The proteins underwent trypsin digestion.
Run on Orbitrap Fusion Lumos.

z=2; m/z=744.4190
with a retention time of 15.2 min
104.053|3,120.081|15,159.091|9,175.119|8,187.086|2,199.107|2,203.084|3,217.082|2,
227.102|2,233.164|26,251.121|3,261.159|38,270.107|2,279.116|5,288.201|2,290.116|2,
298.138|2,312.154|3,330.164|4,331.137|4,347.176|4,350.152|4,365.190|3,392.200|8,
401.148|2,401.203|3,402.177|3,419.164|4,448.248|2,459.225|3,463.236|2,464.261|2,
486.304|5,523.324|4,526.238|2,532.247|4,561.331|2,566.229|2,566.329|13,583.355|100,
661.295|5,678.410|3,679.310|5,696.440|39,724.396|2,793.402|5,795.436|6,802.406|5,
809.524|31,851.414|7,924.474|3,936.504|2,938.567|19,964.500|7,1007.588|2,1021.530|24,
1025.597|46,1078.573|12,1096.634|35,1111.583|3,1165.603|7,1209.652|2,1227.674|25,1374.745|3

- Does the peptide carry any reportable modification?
  No reportable modification.

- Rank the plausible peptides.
  IFMASEILPPTLR
Match probability: 0.99

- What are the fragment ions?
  [(104.05, "Imm-M"), (120.08, "Imm-F"), (175.12, "y1"), (199.11, "int(PT)"), (203.08, "int(MA)"), (217.08, "int(SE)"), (233.16, "a2"), (251.12, "int(FM-28)"), (261.16, "b2"), (279.12, "int(FM)"), (288.20, "y2"), (290.12, "int(MAS)"), (312.15, "int(SEI-18)"), (330.16, "int(SEI)"), (350.15, "int(FMA)"), (392.20, "b3"), (401.20, "int(ASEI)"), (463.24, "b4"), (486.30, "y4"), (566.33, "y5-17"), (583.36, "y5"), (661.30, "b6-18"), (679.31, "b6"), (696.44, "y6"), (809.52, "y7"), (938.57, "y8"), (1007.59, "y9-18"), (1025.60, "y9"), (1096.63, "y10"), (1227.67, "y11"), (1374.75, "y12")]
Probably co-isolated: SGWAIDPFGHSPTMAYLLNR/3 at m/z 745.03, with b3 331.14, b4 402.18, y9 1078.57, y10 1165.60